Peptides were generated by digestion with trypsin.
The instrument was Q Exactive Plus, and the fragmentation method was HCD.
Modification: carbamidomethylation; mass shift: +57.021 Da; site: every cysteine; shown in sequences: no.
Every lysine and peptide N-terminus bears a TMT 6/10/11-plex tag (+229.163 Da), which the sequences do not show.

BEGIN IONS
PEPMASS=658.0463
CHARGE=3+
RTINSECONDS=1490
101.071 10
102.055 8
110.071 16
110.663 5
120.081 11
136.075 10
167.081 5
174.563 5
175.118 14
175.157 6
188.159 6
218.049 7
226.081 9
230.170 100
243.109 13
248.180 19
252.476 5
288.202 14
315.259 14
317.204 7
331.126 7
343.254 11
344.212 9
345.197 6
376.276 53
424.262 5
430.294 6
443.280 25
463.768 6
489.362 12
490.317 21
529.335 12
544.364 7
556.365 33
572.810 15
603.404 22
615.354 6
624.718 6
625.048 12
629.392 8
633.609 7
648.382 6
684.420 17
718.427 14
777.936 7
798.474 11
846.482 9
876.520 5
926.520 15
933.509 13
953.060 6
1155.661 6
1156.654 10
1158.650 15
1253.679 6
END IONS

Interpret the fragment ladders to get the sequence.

With m/z 658.0463 and charge 3+, the precursor has a neutral mass of 1971.117 Da.

Series: y; read from: C-terminus; start: water plus a proton (19.018):
y1 376.276: +357.258 = K(+229.16)
y2 490.317: +114.041 = N
y3 603.404: +113.087 = L/I
y4 718.427: +115.023 = D
y5 846.482: +128.055 = Q
y6 933.509: +87.027 = S
MH+ minus the last y ion: 1038.62 = residues not identified by this step

b series, N-terminal end first, starting from the mass of a proton (1.007):
b1 344.212: +343.205 = N with the terminal +229.16
b2 443.280: +99.068 = V
b3 556.365: +113.085 = L/I
b4 684.420: +128.055 = Q
b5 798.474: +114.054 = N
b6 926.520: +128.046 = Q

b 926.520 plus y 933.509 differs from the neutral mass plus two protons by 113.10 = L/I

NVIQNQLSQDLNK matches; calculated mass 1971.115 Da. Caveat: nothing in these steps tells L from I.

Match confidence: 0.99
Assignments: 101.071 Imm-Q; 230.170 whole tag; 331.126 internal SQD; 344.212 b1+; 376.276 y1+; 443.280 b2+; 490.317 y2+; 556.365 b3+; 603.404 y3+; 684.420 b4+; 718.427 y4+; 798.474 b5+; 846.482 y5+; 926.520 b6+; 933.509 y6+; 1156.654 y8-H2O+